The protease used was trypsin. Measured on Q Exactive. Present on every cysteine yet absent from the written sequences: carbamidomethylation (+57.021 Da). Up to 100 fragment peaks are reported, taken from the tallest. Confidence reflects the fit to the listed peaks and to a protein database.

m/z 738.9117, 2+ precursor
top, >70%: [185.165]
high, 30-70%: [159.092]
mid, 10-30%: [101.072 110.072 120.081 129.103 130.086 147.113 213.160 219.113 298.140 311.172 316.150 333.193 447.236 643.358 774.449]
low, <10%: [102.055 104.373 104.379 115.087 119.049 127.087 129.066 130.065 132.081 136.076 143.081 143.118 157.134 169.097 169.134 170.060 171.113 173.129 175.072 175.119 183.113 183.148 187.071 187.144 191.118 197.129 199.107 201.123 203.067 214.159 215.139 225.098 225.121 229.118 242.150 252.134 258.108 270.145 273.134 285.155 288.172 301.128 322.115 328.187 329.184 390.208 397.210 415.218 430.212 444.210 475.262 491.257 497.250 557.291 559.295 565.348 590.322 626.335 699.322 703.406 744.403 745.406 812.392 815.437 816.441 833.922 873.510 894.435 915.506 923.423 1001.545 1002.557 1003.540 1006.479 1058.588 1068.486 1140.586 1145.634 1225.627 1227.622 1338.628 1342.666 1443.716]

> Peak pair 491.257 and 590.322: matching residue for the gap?
gap=99.065; residue=valine (V); residue mass=99.068

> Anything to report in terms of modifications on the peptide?
No reportable modification.

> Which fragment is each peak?
101.07: Imm-Q | 120.08: Imm-F | 175.12: y1 | 191.12: a2 | 219.11: b2 | 333.19: y3 | 390.21: y4 | 491.26: y5 | 590.32: y6 | 703.41: y7 | 774.45: y8 | 873.51: y9 | 1058.59: y11 | 1145.63: y12

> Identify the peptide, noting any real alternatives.
- FALSGQVALVTGSAR (prob. 0.99)

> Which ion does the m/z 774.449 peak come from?
The signal at m/z 774.449 is annotated y8: the last 8 residues (ALVTGSAR), charge 1+.

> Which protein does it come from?
Gluconate 5-dehydrogenase (L490_4796, A0ABR4REZ2), residues 10 to 24.

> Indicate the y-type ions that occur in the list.
y1, y3, y4, y5, y6, y7, y8, y9, y11 and y12.